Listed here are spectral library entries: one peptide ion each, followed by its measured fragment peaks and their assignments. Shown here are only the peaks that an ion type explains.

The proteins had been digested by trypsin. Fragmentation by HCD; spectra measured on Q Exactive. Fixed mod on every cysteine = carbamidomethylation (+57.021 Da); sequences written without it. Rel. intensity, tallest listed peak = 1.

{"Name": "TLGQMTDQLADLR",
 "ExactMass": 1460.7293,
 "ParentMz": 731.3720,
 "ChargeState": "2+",
 "mzs": [187.144,1247.608,1062.526,931.486,288.203,215.139,715.409,830.438,186.088,101.071,175.119,474.268,587.357,272.163,1190.576,254.152,143.118,171.113,531.263,1230.590],
 "intensities": [1.00,0.58,0.57,0.53,0.47,0.41,0.24,0.24,0.22,0.17,0.17,0.12,0.11,0.09,0.08,0.08,0.06,0.06,0.05,0.04],
 "ion": ["a2","y11","y9","y8","y2","b2","y6","y7","GQ internal","Imm-Q","y1","y4","y5","b3","y10","b3-H2O","LG-CO internal","LG internal","b5","y11-NH3"]}
Reliability: firm, 99%

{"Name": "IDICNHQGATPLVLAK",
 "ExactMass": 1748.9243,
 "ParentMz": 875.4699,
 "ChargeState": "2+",
 "mzs": [761.400,218.149,147.113,331.235,866.959,869.548,129.103,660.817,1320.626,725.337,1110.496,753.331,881.394,110.072,640.436,604.284,1419.693,130.087,1092.481,211.144,997.597,567.833,430.304,101.071,696.357,866.453,201.123,230.113,274.120,133.043],
 "intensities": [1.00,0.18,0.15,0.15,0.14,0.12,0.11,0.09,0.09,0.08,0.08,0.08,0.05,0.05,0.05,0.05,0.05,0.04,0.04,0.04,0.04,0.04,0.04,0.03,0.03,0.03,0.03,0.03,0.03,0.02],
 "ion": ["y14^2","y2","y1","y3","p-NH3^2","y9","y1-H2O","b12^2","b12","a6","b10","b6","b7","Imm-H","y6","b11^2","b13","y1-NH3","b10-H2O","PL internal","y10","y11^2","y4","Imm-Q","y13-NH3^2","p-H2O^2","a2","GAT internal","IC internal","Imm-C(cam)"]}
Reliability: firm, 99%